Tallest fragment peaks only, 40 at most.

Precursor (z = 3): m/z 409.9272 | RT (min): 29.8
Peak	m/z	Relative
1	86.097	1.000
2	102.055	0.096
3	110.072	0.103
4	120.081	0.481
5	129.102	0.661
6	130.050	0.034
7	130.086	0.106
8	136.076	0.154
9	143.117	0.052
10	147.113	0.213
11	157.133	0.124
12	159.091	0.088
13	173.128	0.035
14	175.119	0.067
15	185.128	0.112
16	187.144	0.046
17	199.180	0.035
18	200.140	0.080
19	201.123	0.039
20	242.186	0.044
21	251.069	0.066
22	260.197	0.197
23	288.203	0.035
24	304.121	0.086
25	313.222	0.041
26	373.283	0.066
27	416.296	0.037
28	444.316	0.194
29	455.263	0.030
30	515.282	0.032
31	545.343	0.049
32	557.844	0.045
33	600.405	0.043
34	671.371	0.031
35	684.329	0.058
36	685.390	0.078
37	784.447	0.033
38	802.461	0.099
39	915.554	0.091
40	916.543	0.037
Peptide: LAKLSDGVAILK
Assignment confidence: 0.99
Could also be: -
Formula: C56H102N14O16; Share of listed intensity explained: 68%; Bonds covered: 10 of 11; Order not shown by the fragments: S5-D6
Fragment assignments: 86.097: Imm-L/I | 129.102: y1-H2O | 130.086: y1-NH3 | 147.113: y1 | 157.133: a2 | 173.128: LS-CO internal | 185.128: b2 | 187.144: y3^2 | 200.140: AK internal | 201.123: LS internal | 242.186: y2-H2O | 260.197: y2 | 313.222: b3 | 373.283: y3 | 444.316: y4 | 557.844: y11^2 | 600.405: y6 | 685.390: b7 | 784.447: b8 | 802.461: y8 | 915.554: y9

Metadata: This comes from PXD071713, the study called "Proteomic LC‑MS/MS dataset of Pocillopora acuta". The sample is from Pocillopora acuta. Sample details: material: whole larvae (pool of 10); time: planula larva. Digestion was done with trypsin. How were the spectra acquired? On Q Exactive HF, using HCD.